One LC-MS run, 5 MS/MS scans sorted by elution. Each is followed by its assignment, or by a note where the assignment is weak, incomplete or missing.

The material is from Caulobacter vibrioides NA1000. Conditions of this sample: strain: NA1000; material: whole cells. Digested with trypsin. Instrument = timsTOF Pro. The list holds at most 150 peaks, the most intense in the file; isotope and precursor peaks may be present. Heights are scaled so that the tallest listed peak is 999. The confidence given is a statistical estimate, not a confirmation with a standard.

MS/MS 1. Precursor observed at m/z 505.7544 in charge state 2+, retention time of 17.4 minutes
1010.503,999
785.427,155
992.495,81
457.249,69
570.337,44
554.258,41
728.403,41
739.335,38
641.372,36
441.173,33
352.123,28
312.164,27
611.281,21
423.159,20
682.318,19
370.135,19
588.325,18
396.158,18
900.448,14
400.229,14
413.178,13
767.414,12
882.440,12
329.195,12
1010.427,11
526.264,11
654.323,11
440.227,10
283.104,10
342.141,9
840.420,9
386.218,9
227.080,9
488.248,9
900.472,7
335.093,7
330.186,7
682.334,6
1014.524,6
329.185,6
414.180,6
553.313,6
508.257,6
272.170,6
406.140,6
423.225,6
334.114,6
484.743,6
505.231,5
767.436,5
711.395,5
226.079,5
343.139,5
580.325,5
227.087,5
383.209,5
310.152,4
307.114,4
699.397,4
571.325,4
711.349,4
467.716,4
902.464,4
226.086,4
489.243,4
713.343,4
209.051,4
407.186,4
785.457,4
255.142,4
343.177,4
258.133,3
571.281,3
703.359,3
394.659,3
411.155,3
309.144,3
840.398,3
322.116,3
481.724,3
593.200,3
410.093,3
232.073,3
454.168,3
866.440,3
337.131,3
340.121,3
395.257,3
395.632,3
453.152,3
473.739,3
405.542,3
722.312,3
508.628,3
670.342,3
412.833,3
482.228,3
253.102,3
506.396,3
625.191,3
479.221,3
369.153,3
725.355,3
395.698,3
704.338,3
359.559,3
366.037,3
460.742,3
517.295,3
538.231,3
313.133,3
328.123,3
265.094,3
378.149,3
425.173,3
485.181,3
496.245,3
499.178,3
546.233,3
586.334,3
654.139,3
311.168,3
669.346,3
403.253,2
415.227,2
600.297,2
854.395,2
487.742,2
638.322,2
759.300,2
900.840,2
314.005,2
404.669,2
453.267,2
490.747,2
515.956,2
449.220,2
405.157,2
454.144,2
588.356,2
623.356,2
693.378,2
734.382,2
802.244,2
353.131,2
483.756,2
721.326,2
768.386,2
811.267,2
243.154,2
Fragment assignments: [(272.170, "y2"), (329.195, "y3"), (400.229, "y4"), (457.249, "y5"), (570.337, "y6"), (641.372, "y7"), (728.403, "y8"), (785.427, "y9"), (882.440, "y10"), (226.079, "b2"), (283.104, "b3"), (370.135, "b4"), (441.173, "b5"), (554.258, "b6"), (611.281, "b7"), (682.318, "b8"), (739.335, "b9"), (255.142, "y2-NH3"), (312.164, "y3-NH3"), (383.209, "y4-NH3"), (440.227, "y5-NH3"), (553.313, "y6-NH3"), (767.414, "y9-H2O"), (265.094, "b3-H2O"), (352.123, "b4-H2O"), (423.159, "b5-H2O"), (721.326, "b9-H2O"), (722.312, "b9-NH3"), (342.141, "a4"), (413.178, "a5"), (526.264, "a6"), (654.323, "a8"), (1010.503, "p"), (414.180, "a5 isotope")]
Leading candidate: QD[-18.0106]GSALGAGPR [0.85]
Calculated mass: 1009.4941 Da | Bond coverage: 9 of 10 | Protein: NADH-quinone oxidoreductase (nuoG, A0A0H3C8S6) | Residues whose order the peaks leave open: P10-R11

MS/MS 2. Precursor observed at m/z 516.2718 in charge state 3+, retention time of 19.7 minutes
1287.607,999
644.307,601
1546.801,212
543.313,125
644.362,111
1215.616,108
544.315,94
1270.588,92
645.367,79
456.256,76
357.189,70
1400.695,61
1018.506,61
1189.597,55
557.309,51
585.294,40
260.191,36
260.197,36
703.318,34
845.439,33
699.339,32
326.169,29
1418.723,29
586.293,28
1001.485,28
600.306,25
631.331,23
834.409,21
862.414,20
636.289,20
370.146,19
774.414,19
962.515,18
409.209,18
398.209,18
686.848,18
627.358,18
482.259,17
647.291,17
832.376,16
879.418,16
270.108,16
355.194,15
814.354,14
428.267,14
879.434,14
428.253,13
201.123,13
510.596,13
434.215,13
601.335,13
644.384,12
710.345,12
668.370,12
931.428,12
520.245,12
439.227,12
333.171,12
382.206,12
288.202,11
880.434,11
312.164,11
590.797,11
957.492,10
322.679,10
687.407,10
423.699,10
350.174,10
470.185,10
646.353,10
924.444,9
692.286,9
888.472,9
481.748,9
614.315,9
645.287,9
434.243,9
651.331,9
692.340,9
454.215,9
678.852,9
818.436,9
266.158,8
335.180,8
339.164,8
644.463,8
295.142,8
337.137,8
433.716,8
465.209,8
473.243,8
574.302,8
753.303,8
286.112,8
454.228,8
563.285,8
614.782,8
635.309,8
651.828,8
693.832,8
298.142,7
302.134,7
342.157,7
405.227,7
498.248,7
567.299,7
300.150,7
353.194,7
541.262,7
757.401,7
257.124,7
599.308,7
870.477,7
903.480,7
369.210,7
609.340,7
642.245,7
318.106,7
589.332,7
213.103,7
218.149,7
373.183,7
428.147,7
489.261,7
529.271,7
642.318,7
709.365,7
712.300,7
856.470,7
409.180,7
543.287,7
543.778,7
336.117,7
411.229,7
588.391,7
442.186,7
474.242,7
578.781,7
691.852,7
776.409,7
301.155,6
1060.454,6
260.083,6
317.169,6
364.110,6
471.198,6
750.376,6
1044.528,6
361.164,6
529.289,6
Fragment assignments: [(260.197, "y2"), (529.289, "y5"), (962.515, "y9"), (481.748, "y9 2+"), (357.189, "b3"), (456.256, "b4"), (585.294, "b5"), (642.318, "b6"), (699.339, "b7"), (350.174, "b7 2+"), (862.414, "b8"), (1018.506, "b9"), (1287.607, "b12"), (644.307, "b12 2+"), (1400.695, "b13"), (668.370, "y6-NH3"), (473.243, "y9-NH3 2+"), (651.331, "y12-H2O 2+"), (686.848, "y13-H2O 2+"), (439.227, "b4-NH3"), (1001.485, "b9-NH3"), (1270.588, "b12-NH3"), (635.309, "b12-H2O 2+"), (691.852, "b13-H2O 2+"), (692.340, "b13-NH3 2+"), (834.409, "a8"), (510.596, "p-NH3 3+"), (1546.801, "p"), (270.108, "PGD internal"), (434.215, "GGYR internal"), (474.242, "GYRP internal"), (586.293, "b5 isotope"), (651.828, "y12-H2O 2+ isotope")]
Leading candidate: RAEVEGGYRPGDLK [0.99]
Calculated mass: 1545.7900 Da | Bond coverage: 9 of 13 | Protein: Outer membrane protein (CCNA_03609, A0A0H3CCM9) | Residues whose order the peaks leave open: R1-E3, P10-D12

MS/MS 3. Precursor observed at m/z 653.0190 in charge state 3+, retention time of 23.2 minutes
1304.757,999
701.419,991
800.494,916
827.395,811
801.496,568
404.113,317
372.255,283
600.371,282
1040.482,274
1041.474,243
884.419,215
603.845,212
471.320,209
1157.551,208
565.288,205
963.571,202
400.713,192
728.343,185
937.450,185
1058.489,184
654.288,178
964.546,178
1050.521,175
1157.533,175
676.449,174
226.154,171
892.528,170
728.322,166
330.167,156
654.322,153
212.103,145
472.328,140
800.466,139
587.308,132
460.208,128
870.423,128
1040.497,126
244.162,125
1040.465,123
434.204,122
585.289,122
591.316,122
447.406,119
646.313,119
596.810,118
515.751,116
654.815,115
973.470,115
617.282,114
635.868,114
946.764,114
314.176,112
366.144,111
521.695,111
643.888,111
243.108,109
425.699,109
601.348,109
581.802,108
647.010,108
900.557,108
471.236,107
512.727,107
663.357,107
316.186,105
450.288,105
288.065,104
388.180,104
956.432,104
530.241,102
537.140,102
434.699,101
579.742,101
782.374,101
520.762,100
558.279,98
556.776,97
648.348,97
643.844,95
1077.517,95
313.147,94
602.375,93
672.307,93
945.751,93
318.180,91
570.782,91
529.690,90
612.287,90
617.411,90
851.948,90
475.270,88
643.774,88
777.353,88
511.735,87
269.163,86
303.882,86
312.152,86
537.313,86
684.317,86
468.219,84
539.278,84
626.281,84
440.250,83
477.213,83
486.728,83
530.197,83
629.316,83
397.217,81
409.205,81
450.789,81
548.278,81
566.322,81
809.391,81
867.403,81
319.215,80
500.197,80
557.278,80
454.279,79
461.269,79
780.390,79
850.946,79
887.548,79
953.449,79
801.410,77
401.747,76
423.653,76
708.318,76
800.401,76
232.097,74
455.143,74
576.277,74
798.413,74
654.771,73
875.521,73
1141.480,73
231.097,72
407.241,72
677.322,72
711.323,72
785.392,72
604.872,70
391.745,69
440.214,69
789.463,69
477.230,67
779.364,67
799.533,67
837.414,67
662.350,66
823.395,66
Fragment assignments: [(244.162, "y2"), (372.255, "y3"), (471.320, "y4"), (600.371, "y5"), (701.419, "y6"), (800.494, "y7"), (450.288, "y8 2+"), (537.313, "y10 2+"), (850.946, "y18 2+"), (314.176, "b3"), (728.322, "b8"), (827.395, "b9"), (884.419, "b10"), (1058.489, "b12"), (1157.551, "b13"), (226.154, "y2-H2O"), (391.745, "y7-H2O 2+"), (785.392, "y16-NH3 2+"), (809.391, "b9-H2O"), (867.403, "b10-NH3"), (434.204, "b10-NH3 2+"), (953.449, "b11-H2O"), (477.230, "b11-H2O 2+"), (1040.482, "b12-H2O"), (647.010, "p-H2O 3+"), (243.108, "QGG internal"), (312.152, "VTE-H2O internal"), (330.167, "VTE internal"), (450.789, "y8 2+ isotope"), (801.496, "y7 isotope")]
Leading candidate: KQGGQGN[+0.9840]GVGSSVVTEVKPK [0.75] / KQ[+0.9840]GGQGNGVGSSVVTEVKPK [0.10] / KQGGQ[+0.9840]GNGVGSSVVTEVKPK [0.10]
Localization is not certain.
Protein: ATP-dependent Clp protease adapter protein ClpS (clpS, B8GZM8)

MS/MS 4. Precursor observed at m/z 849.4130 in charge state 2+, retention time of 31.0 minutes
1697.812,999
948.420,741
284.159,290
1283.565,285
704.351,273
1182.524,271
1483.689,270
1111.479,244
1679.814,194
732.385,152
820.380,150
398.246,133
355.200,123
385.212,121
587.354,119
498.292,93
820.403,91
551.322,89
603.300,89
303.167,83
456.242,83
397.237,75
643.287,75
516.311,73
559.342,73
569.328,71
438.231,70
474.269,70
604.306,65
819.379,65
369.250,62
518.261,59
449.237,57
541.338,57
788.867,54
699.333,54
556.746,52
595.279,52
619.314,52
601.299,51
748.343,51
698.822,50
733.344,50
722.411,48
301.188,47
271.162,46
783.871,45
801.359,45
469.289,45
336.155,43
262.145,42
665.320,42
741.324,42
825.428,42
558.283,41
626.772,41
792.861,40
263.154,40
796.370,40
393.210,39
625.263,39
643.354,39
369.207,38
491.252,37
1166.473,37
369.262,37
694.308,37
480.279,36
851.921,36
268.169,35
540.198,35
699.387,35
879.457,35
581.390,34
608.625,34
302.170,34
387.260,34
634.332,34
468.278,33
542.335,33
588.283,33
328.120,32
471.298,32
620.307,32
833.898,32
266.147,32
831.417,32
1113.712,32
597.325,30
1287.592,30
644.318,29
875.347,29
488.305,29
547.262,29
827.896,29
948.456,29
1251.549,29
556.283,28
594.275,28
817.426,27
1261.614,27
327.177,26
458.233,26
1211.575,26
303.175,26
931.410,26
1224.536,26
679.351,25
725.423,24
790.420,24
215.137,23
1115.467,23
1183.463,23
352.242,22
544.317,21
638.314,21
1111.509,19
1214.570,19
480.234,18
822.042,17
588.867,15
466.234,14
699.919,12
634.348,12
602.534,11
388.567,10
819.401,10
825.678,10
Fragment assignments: [(466.234, "y4"), (603.300, "y5"), (704.351, "y6"), (819.379, "y7"), (948.420, "y8"), (1111.479, "y9"), (1182.524, "y10"), (1283.565, "y11"), (698.822, "y12 2+"), (1483.689, "y13"), (792.861, "y14 2+"), (215.137, "b2"), (302.170, "b3"), (516.311, "b5"), (879.457, "b8"), (801.359, "y7-H2O"), (931.410, "y8-NH3"), (733.344, "y13-H2O 2+"), (783.871, "y14-H2O 2+"), (284.159, "b3-H2O"), (397.237, "b4-H2O"), (498.292, "b5-H2O"), (569.328, "b6-H2O"), (732.385, "b7-H2O"), (1214.570, "b11-H2O"), (1697.812, "p"), (336.155, "TAY internal"), (604.306, "y5 isotope")]
Leading candidate: LTSITAYEN[+0.9840]THGFSR [0.99]
Calculated mass: 1696.8057 Da | Bond coverage: 11 of 14 | Protein: TonB-dependent receptor (CCNA_02048, A0A0H3C9P0) | Residues whose order the peaks leave open: G12-R15

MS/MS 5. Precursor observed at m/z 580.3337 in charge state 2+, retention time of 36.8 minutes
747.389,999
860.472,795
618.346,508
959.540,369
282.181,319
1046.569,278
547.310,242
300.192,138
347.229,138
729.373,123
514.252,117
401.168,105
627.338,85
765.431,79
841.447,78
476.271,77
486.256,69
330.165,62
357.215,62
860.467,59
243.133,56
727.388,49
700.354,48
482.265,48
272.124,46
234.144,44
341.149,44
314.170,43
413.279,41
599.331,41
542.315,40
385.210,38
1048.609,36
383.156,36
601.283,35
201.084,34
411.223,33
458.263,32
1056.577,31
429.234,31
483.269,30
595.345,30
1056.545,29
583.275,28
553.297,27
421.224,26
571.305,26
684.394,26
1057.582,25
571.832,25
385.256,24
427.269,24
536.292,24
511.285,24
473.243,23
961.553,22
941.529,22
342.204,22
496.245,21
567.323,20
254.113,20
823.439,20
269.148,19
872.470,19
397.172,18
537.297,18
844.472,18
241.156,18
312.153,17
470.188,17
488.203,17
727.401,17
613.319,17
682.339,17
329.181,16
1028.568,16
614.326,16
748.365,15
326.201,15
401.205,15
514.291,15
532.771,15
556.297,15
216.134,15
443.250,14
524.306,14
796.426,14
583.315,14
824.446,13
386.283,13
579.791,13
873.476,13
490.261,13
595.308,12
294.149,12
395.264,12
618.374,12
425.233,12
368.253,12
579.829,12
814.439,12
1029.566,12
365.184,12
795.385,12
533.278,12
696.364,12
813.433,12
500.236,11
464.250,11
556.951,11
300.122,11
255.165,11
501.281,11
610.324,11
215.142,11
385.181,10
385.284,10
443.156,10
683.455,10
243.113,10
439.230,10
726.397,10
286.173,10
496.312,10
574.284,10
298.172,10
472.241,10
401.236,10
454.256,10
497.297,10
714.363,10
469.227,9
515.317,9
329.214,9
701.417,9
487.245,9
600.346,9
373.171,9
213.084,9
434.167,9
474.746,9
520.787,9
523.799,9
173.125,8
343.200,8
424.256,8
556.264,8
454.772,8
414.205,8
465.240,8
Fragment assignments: [(234.144, "y2"), (347.229, "y3"), (476.271, "y4"), (547.310, "y5"), (618.346, "y6"), (747.389, "y7"), (860.472, "y8"), (959.540, "y9"), (1046.569, "y10"), (300.192, "b3"), (413.279, "b4"), (542.315, "b5"), (684.394, "b7"), (813.433, "b8"), (216.134, "y2-H2O"), (329.214, "y3-H2O"), (458.263, "y4-H2O"), (729.373, "y7-H2O"), (941.529, "y9-H2O"), (1028.568, "y10-H2O"), (282.181, "b3-H2O"), (395.264, "b4-H2O"), (524.306, "b5-H2O"), (595.345, "b6-H2O"), (243.133, "LE internal"), (254.113, "EAA-H2O internal"), (272.124, "EAA internal"), (312.153, "ELS-H2O internal"), (314.170, "LEA internal"), (330.165, "ELS internal"), (342.204, "VLE internal"), (385.210, "LEAA internal"), (401.168, "EAAE internal"), (401.205, "AELS internal"), (429.234, "SVLE internal"), (814.439, "b8 isotope"), (1029.566, "y10-H2O isotope")]
Leading candidate: LSVLEAAELSK [0.99]
Calculated mass: 1158.6496 Da | Bond coverage: 9 of 10 | Protein: Large ribosomal subunit protein bL12 (rplL, B8GZW2) | Residues whose order the peaks leave open: S10-K11